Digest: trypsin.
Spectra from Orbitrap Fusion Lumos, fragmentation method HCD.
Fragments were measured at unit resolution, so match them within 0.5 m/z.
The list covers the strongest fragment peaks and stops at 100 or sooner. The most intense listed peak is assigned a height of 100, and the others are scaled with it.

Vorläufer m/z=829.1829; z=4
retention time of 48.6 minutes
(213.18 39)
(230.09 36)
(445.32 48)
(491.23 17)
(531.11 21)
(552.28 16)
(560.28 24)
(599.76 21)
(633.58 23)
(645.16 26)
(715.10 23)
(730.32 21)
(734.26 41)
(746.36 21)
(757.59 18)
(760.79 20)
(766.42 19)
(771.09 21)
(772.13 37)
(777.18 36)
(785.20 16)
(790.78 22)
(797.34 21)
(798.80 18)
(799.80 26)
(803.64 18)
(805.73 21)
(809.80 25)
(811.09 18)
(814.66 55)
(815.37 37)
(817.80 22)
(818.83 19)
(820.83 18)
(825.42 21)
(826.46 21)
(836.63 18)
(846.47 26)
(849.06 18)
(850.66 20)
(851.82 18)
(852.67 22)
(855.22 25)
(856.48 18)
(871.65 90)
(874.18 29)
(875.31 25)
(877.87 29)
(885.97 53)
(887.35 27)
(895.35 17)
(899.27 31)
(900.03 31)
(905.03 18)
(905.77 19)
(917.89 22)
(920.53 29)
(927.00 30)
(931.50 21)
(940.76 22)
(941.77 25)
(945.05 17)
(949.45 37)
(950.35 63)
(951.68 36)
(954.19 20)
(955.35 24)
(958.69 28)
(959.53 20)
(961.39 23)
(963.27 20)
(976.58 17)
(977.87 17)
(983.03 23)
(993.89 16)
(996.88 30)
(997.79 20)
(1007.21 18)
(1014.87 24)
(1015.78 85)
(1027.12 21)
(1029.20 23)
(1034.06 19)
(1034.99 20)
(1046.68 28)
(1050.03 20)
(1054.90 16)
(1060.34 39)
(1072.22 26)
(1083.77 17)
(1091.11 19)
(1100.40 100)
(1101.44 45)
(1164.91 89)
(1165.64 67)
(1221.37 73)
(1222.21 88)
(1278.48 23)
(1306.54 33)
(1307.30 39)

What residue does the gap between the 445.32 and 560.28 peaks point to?
Peak-to-peak difference 114.96; matches aspartate (D), residue mass 115.03.

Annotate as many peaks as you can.
445.32 is y5; 560.28 is y6; 899.27 is y18++; 949.45 is y19++; 1100.40 is y22++; 1164.91 is y23++; 1221.37 is y24++; 814.66 is y24+++; 1306.54 is y26++; 213.18 is b2; 885.97 is b25+++

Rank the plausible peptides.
{"VINDNFGIIEGLMTTVHAVTATQKTVDGPSGK": 0.99}

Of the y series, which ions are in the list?
y5, y6, y18, y19, y22, y23, y24 and y26.